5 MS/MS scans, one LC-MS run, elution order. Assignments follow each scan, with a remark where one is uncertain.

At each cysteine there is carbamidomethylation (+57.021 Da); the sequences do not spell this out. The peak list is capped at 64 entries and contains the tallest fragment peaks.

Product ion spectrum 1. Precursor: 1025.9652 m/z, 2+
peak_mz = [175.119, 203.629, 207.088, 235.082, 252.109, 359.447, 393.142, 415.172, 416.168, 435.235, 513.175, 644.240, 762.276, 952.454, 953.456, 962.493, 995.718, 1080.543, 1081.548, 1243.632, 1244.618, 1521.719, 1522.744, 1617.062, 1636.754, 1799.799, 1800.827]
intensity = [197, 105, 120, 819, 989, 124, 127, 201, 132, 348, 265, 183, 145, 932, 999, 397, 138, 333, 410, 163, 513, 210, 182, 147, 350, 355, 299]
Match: NHYDN(deam)YYKPYQEPYR
Chance of being right: 60%
Alternative assignments: NHYDNYYKPYQEPYR picked at isotope +1 (25%)
The 1 Da shift has two readings: isotope or deamidation.
Peak assignments, taking the likeliest candidate: 953.456 y7 isotope | 252.109 b2 | 952.454 y7 | 235.082 b2-NH3 | 1081.548 y8 isotope | 1799.799 y13 | 1636.754 y12 | 435.235 y3 | 1080.543 y8 | 513.175 b4-NH3 | 1521.719 y11 | 415.172 b3 | 175.119 y1 | 1243.632 y9

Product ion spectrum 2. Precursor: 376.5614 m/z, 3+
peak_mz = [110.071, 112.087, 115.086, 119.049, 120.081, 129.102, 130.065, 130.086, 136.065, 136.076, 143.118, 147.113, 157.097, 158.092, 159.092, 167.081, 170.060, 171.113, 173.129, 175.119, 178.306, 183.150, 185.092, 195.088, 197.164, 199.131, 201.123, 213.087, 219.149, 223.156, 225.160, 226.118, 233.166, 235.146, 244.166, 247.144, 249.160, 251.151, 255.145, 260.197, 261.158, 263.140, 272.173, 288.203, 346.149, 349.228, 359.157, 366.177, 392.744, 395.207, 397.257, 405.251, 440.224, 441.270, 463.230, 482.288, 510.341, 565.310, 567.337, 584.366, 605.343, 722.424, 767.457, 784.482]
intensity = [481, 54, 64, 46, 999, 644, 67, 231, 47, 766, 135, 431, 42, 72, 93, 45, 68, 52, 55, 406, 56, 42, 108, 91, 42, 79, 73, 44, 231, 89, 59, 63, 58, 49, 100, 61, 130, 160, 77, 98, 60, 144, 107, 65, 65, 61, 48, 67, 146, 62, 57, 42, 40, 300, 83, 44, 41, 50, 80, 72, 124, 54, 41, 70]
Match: KLYPDLHLK picked at isotope +1
Chance of being right: 98%
Calculated mass: 1125.6546 Da
Peak assignments: 136.076 Imm-Y | 129.102 y1-H2O | 110.071 Imm-H | 147.113 y1 | 130.086 y1-NH3 | 260.197 y2 | 463.230 int. PDLH | 199.131 y3++ | 366.177 int. DLH | 225.160 b2-NH3 | 397.257 y3 | 722.424 y6 | 405.251 b3 | 510.341 y4

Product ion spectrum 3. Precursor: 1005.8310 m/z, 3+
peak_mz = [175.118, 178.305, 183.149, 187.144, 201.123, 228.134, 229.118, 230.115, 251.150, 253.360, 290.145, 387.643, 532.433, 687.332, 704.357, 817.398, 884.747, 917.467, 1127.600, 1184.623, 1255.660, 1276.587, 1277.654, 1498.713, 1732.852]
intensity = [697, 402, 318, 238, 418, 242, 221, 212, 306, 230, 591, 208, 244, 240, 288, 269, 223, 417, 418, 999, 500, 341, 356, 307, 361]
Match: LHLQSTDYGNFLQNEAGPLNVSVIDDR
Chance of being right: 90%
Calculated mass: 3014.4734 Da
Peak assignments: 1184.623 y11 | 175.118 y1 | 290.145 y2 | 1255.660 y12 | 201.123 int. ID-CO | 1127.600 y10 | 917.467 y8 | 1276.587 b11 | 251.150 b2 | 704.357 y6 | 228.134 int. LN | 687.332 y6-NH3 | 229.118 int. ID

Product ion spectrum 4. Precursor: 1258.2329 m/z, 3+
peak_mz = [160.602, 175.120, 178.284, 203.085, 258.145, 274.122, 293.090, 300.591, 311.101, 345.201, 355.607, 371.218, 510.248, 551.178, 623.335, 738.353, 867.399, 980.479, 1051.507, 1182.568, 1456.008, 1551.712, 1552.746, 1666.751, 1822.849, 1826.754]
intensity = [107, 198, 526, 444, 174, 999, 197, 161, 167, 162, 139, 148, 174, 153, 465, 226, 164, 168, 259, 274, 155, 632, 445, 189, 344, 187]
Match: ASVSQTSANFCGSHCGVSIGVDGPSQMALEDIGMFR
Chance of being right: 90%
Calculated mass: 3771.6750 Da
Peak assignments: 1551.712 y14 | 623.335 y5 | 203.085 int. MA | 1822.849 y17 | 1182.568 y10 | 1051.507 y9 | 738.353 y6 | 175.120 y1 | 1666.751 y15 | 258.145 b3 | 510.248 y4 | 980.479 y8 | 867.399 y7

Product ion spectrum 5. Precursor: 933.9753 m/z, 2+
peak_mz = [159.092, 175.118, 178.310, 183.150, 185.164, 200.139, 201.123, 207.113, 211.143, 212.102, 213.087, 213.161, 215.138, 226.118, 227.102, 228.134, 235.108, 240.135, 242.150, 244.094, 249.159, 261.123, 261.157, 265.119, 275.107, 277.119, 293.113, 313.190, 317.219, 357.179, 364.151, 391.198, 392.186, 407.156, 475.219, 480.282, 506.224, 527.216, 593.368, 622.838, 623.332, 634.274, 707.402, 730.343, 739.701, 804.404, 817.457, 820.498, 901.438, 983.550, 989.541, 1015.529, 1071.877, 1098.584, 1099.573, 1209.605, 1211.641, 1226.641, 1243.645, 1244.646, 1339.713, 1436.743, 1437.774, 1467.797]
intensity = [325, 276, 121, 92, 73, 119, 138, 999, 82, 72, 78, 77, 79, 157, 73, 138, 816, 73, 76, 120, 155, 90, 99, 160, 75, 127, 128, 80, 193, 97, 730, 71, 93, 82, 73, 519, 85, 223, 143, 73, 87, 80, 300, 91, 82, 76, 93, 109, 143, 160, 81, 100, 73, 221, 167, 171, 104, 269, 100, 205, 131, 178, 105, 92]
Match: SFEYIQDYINIYGLK picked at isotope +1
Chance of being right: 99%
Calculated mass: 1864.9247 Da
Peak assignments: 207.113 a2 | 235.108 b2 | 364.151 b3 | 480.282 y4 | 707.402 y6 | 1226.641 y10 | 527.216 b4 | 1098.584 y9 | 317.219 y3 | 1209.605 y10-NH3 | 265.119 int. EY-CO | 983.550 y8 | 593.368 y5 | 228.134 int. IN | 1339.713 y11 | 293.113 int. EY | 277.119 int. FE | 244.094 int. QD | 200.139 int. IN-CO | 820.498 y7 | 357.179 int. IQD | 506.224 int. DYIN | 407.156 int. QDY | 242.150 int. IQ | 391.198 int. YIN

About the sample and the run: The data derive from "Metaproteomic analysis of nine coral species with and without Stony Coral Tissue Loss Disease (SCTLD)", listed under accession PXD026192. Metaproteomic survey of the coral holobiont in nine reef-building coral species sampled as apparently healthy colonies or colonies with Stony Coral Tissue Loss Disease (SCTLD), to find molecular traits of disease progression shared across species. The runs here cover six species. Recorded for this sample: organism: Meandrina meandrites; material: coral nubbin (tissue with skeleton). Digestion protease: trypsin. Analysis was carried out on Orbitrap Fusion Lumos.